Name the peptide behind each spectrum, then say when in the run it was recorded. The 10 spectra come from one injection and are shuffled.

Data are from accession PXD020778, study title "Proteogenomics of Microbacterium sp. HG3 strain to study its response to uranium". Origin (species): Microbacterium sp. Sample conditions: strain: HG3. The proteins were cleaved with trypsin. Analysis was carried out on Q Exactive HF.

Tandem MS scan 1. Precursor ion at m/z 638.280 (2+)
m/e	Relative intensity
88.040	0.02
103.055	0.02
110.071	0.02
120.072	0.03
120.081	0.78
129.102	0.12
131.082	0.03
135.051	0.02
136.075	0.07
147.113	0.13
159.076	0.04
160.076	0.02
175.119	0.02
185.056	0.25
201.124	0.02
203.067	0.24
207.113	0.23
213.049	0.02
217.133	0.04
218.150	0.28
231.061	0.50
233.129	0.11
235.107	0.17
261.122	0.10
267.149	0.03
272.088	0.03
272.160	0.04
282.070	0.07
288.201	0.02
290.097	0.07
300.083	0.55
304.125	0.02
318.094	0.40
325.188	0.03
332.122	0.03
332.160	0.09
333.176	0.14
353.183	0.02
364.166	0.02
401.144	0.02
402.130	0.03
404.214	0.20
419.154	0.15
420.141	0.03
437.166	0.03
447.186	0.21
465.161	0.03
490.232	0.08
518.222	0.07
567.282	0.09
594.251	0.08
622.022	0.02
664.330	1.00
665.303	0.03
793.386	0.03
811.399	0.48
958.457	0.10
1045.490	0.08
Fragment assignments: 88.040 [a1]; 120.081 [imm(F)]; 129.102 [y1-H2O]; 136.075 [imm(Y)]; 147.113 [y1]; 201.124 [y2-NH3]; 203.067 [a2]; 207.113 [internal-SF-CO]; 213.049 [b2-H2O]; 218.150 [y2]; 231.061 [b2]; 233.129 [internal-PY-CO]; 235.107 [internal-SF]; 261.122 [internal-PY]; 290.097 [a3]; 300.083 [b3-H2O]; 318.094 [b3]; 332.160 [internal-PYA]; 333.176 [y3]; 404.214 [y4]; 437.166 [a4]; 447.186 [internal-PYAD]; 465.161 [b4]; 518.222 [internal-PYADA]; 567.282 [y5]; 664.330 [y6]; 793.386 [y7-H2O]; 811.399 [y7]; 1045.490 [y9]
Candidate peptides:
* DDSFFPYADAK - confident, 99%
Recorded at 72.9 min

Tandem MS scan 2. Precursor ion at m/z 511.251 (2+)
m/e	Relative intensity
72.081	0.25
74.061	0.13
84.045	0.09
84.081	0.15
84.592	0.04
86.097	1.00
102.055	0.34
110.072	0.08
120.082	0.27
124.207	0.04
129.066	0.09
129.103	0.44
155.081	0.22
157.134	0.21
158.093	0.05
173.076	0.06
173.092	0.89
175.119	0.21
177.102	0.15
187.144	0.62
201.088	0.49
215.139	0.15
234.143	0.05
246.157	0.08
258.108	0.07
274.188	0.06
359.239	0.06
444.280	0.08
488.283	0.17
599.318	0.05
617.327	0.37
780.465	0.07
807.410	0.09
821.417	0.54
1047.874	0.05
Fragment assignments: 84.045 [imm(E-H2O)]; 86.097 [imm(L/I)]; 102.055 [imm(E)]; 120.082 [imm(F)]; 158.093 [y1-NH3]; 173.092 [a2]; 175.119 [y1]; 201.088 [b2]; 246.157 [y2]; 258.108 [b3]; 359.239 [y3]; 488.283 [y4]; 599.318 [y5-H2O]; 617.327 [y5]; 821.417 [y7]
Candidate peptides:
* AEGFEEIAR - confident, 99%
Recorded at 35.5 min

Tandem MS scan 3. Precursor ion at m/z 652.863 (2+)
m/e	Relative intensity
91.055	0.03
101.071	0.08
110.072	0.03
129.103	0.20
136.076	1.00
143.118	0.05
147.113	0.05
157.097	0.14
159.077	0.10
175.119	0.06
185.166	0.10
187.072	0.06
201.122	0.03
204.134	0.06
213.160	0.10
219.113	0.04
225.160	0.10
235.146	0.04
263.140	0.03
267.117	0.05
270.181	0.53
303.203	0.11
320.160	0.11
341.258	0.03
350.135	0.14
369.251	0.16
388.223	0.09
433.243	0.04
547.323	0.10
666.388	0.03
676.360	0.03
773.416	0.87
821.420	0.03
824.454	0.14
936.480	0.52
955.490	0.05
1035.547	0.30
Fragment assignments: 129.103 [a2]; 136.076 [imm(Y)]; 157.097 [b2]; 159.077 [internal-GT]; 175.119 [y1]; 185.166 [internal-VI-CO]; 213.160 [internal-VI]; 235.146 [internal-VY-CO]; 263.140 [internal-VY]; 270.181 [b3]; 341.258 [a4]; 369.251 [b4]; 547.323 [y5]; 676.360 [y6]; 773.416 [y7]; 936.480 [y8]; 1035.547 [y9]
Candidate peptides:
* GVIVYPEGTLTR - confident, 99%
Probable second peptide in the scan: DAYMSATYVVGK, 2+, precursor 652.81. Ions: 147.113 [y1]; 187.072 [b2]; 204.134 [y2]; 303.203 [y3]; 350.135 [b3]; 824.454 [y8]; 955.490 [y9]
Recorded at 53.6 min

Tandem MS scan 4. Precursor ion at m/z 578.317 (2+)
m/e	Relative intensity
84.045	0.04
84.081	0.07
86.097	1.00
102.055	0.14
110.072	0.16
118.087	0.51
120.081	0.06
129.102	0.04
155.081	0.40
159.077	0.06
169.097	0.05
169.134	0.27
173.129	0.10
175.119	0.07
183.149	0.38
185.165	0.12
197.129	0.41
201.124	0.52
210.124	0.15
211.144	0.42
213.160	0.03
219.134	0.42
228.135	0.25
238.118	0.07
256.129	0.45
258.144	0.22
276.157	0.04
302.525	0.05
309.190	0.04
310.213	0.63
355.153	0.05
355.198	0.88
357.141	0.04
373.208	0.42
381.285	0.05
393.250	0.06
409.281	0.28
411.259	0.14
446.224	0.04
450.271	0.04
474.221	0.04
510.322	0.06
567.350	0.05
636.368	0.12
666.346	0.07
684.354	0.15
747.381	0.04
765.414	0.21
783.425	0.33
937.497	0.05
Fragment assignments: 84.045 [imm(E-H2O)]; 86.097 [imm(L/I)]; 102.055 [imm(E)]; 118.087 [y1]; 155.081 [internal-PG]; 159.077 [internal-TG]; 169.134 [a2]; 183.149 [internal-PI-CO]; 185.165 [internal-IV-CO]; 197.129 [b2]; 201.124 [y2-H2O]; 211.144 [internal-PI]; 213.160 [internal-IV]; 219.134 [y2]; 238.118 [internal-PGT-H2O]; 256.129 [internal-PGT]; 258.144 [y3-H2O]; 276.157 [y3]; 310.213 [b3]; 355.198 [y4-H2O]; 373.208 [y4]; 381.285 [a4]; 409.281 [b4]; 411.259 [internal-PIVT]; 567.350 [b6]; 636.368 [b7-H2O]; 765.414 [b8-H2O]; 783.425 [b8]; 937.497 [b10]
Candidate peptides:
* VPIVTGSEPGTV - confident, 99%
Recorded at 56.9 min

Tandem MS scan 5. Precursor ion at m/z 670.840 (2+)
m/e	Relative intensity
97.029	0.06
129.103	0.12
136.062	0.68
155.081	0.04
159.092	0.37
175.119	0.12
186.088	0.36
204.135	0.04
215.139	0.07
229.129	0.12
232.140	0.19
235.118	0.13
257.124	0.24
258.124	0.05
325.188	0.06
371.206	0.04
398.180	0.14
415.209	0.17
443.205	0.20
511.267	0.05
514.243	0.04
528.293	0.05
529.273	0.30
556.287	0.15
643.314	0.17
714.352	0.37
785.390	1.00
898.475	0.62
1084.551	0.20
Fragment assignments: 159.092 [imm(W)]; 175.119 [y1]; 186.088 [b3]; 229.129 [a4]; 232.140 [y2]; 257.124 [b4]; 258.124 [internal-AW]; 371.206 [internal-AWL]; 415.209 [a5]; 443.205 [b5]; 511.267 [y5-H2O]; 528.293 [a6]; 529.273 [y5]; 556.287 [b6]; 643.314 [y6]; 714.352 [y7]; 785.390 [y8]; 898.475 [y9]; 1084.551 [y10]
Candidate peptides:
* AGGAWLAANPAEGR - confident, 99%
Recorded at 45.2 min

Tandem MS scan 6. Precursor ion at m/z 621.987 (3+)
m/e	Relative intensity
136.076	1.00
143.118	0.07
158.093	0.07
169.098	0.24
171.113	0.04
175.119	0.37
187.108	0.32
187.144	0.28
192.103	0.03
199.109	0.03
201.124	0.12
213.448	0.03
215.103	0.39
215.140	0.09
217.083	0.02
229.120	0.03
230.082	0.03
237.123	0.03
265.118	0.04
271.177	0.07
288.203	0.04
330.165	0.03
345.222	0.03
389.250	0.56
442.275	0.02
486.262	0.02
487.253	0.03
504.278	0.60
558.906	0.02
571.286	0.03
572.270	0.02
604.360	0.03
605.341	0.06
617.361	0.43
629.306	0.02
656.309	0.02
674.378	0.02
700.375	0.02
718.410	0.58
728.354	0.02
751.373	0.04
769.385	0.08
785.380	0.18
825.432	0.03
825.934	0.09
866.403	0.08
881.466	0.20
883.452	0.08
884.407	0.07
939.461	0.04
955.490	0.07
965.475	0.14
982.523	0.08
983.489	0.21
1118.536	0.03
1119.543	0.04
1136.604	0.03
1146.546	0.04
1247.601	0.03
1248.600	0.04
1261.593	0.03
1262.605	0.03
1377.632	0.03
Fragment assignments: 136.076 [imm(Y)]; 158.093 [y1-NH3]; 171.113 [internal-PT-CO]; 175.119 [y1]; 187.108 [a2]; 187.144 [internal-TI-CO]; 199.109 [internal-PT]; 201.124 [internal-DI-CO]; 215.103 [b2]; 215.140 [internal-TI]; 217.083 [internal-DT]; 229.120 [internal-DI]; 237.123 [internal-TY-CO]; 265.118 [internal-TY]; 271.177 [y2-NH3]; 288.203 [y2]; 330.165 [internal-TID]; 389.250 [y3]; 486.262 [y4-H2O]; 487.253 [y4-NH3]; 504.278 [y4]; 617.361 [y5]; 718.410 [y6]; 728.354 [b6]; 785.380 [b7]; 825.432 [y14++]; 881.466 [y7]; 955.490 [a9]; 965.475 [b9-H2O]; 982.523 [y8]; 983.489 [b9]; 1136.604 [y10]; 1146.546 [b10]; 1247.601 [b11]; 1248.600 [y11-NH3]
Candidate peptides:
* VDIDREGPTYTIDTLR - confident, 99%
Recorded at 55.5 min

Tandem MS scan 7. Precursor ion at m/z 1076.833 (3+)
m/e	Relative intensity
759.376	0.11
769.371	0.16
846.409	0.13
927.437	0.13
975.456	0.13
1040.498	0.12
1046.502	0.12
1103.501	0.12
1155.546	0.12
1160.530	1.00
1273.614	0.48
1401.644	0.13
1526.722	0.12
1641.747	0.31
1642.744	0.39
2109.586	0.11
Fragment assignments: 759.376 [y7]; 769.371 [b6]; 846.409 [y8]; 927.437 [b8]; 975.456 [y9]; 1046.502 [y10]; 1103.501 [y11]; 1155.546 [b10]; 1160.530 [y12]; 1273.614 [y13]; 1526.722 [b13]; 1641.747 [b14]; 1642.744 [b14 M+1]
Candidate peptides:
* (pyro)-QREPFQGTIDELEDWQLGGAESTTASHSR - confident, 99%
Recorded at 93.4 min

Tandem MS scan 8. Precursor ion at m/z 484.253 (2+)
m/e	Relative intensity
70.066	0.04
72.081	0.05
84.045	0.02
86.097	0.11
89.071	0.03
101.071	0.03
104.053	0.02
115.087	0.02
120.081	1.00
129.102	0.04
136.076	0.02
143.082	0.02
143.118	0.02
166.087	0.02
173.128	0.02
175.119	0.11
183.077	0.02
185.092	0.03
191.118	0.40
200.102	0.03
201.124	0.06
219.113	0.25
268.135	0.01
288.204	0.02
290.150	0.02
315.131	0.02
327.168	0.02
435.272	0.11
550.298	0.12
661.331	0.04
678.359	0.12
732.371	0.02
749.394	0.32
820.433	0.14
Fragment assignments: 84.045 [imm(Q-NH3)]; 86.097 [imm(L/I)]; 101.071 [imm(Q)]; 115.087 [internal-AA-CO]; 120.081 [imm(F)]; 143.082 [internal-AA]; 175.119 [y1]; 191.118 [a2]; 200.102 [internal-AQ]; 219.113 [b2]; 288.204 [y2]; 290.150 [b3]; 315.131 [internal-AQD]; 435.272 [y3]; 550.298 [y4]; 661.331 [y5-NH3]; 678.359 [y5]; 732.371 [y6-NH3]; 749.394 [y6]; 820.433 [y7]
Candidate peptides:
* FAAQDFLR - confident, 99%
Recorded at 62.0 min

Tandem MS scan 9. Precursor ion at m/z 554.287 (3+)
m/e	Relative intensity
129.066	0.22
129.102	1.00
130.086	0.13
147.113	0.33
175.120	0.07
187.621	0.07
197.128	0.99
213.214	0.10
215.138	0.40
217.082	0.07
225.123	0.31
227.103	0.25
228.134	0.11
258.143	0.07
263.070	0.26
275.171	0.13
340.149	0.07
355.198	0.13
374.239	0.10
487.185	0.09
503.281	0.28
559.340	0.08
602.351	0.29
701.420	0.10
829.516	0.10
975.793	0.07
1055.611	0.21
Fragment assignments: 129.102 [y1-H2O]; 130.086 [y1-NH3]; 147.113 [y1]; 187.621 [y3++]; 215.138 [a2]; 225.123 [b2-H2O]; 227.103 [internal-PE]; 228.134 [internal-VQ]; 258.143 [y2-NH3]; 263.070 [internal-DM(ox)]; 275.171 [y2]; 340.149 [b3-H2O]; 355.198 [internal-PEK]; 374.239 [y3]; 487.185 [b4-H2O]; 503.281 [y4]; 602.351 [y5]; 701.420 [y6]; 829.516 [y7]; 1055.611 [y9]
Candidate peptides:
* ELDM(ox)TPEKVVEVQK - confident, 99%
Recorded at 29.0 min

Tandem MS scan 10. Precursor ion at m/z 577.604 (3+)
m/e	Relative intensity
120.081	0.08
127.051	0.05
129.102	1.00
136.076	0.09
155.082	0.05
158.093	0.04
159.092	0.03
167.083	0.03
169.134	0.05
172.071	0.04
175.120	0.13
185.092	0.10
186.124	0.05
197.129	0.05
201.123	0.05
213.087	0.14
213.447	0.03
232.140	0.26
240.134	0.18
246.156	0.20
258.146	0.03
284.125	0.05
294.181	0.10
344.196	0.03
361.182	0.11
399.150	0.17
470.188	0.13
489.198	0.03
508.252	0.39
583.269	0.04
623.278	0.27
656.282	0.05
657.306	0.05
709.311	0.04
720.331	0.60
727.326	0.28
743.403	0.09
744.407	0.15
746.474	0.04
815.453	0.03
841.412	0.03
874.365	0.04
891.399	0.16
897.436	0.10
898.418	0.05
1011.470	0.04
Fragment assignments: 120.081 [imm(F)]; 155.082 [internal-PG]; 158.093 [y1-NH3]; 172.071 [internal-GN]; 175.120 [y1]; 185.092 [internal-PD-CO]; 213.087 [internal-PD]; 232.140 [y2]; 240.134 [b2-H2O]; 258.146 [b2]; 284.125 [internal-EPG]; 361.182 [y3]; 399.150 [internal-PGED]; 470.188 [internal-PGEDA]; 489.198 [internal-PDFE]; 508.252 [y4]; 583.269 [internal-PGEDAL]; 623.278 [y5]; 656.282 [b6]; 709.311 [b7-H2O]; 720.331 [y6]; 727.326 [b7]; 874.365 [y8-NH3]; 891.399 [y8]; 897.436 [b9]; 1011.470 [b10]
Candidate peptides:
* KEPGEDALGNPDFEGR - confident, 99%
Recorded at 34.2 min